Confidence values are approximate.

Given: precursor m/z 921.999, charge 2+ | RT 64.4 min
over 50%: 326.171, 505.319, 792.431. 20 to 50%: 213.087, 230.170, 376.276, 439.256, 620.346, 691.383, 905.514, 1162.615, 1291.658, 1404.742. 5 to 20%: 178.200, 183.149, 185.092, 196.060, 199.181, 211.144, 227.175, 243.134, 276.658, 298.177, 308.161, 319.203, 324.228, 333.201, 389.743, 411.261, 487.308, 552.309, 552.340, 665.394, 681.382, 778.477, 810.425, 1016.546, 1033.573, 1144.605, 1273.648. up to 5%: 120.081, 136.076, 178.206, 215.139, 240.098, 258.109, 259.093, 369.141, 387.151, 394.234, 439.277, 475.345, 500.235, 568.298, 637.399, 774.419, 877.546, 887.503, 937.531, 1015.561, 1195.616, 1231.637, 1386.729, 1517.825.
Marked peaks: 183.149 internal-PL-28; 185.092 a2; 199.181 internal-LI-28; 211.144 internal-PL; 213.087 b2; 215.139 internal-LT; 227.175 internal-LI; 230.170 cleaved tag; 240.098 internal-EQ-18; 243.134 internal-LE; 258.109 internal-EQ; 259.093 internal-EE; 298.177 a3; 308.161 b3-18; 324.228 internal-PLI; 326.171 b3; 369.141 internal-EEQ-18; 376.276 y1; 387.151 internal-EEQ; 411.261 a4; 439.256 b4; 487.308 y2-18; 500.235 internal-LEEQ; 505.319 y2; 552.340 b5; 620.346 y3; 681.382 b6; 691.383 y4; 774.419 y5-18; 792.431 y5; 810.425 b7; 887.503 y6-18; 905.514 y6; 1015.561 y7-18; 1016.546 y7-17; 1033.573 y7; 1144.605 y8-18; 1162.615 y8; 1273.648 y9-18; 1291.658 y9; 1386.729 y10-18; 1404.742 y10; 1517.825 y11
Candidate sequences: {"DPLILEEQLTADEK(+229.16)": "high"}
Mods: a TMT 6/10/11-plex tag on K14
Molecular formula: C78[13C]4H136N17[15N]O29
Monoisotopic mass: 1841.9825 Da
Explained intensity: 87%
Taxon: Mus musculus
Neutral mass: 1841.983 Da
Order not fixed by the main ion series: D1-P2

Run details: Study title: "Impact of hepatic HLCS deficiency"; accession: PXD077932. The sample under study is from Mus musculus. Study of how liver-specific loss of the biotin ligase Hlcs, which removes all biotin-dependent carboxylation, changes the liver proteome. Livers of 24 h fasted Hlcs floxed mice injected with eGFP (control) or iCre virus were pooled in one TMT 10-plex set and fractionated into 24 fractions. Proteins were subjected to digestion with trypsin. Peptides were fragmented with HCD and the spectra were recorded on Orbitrap Fusion Lumos.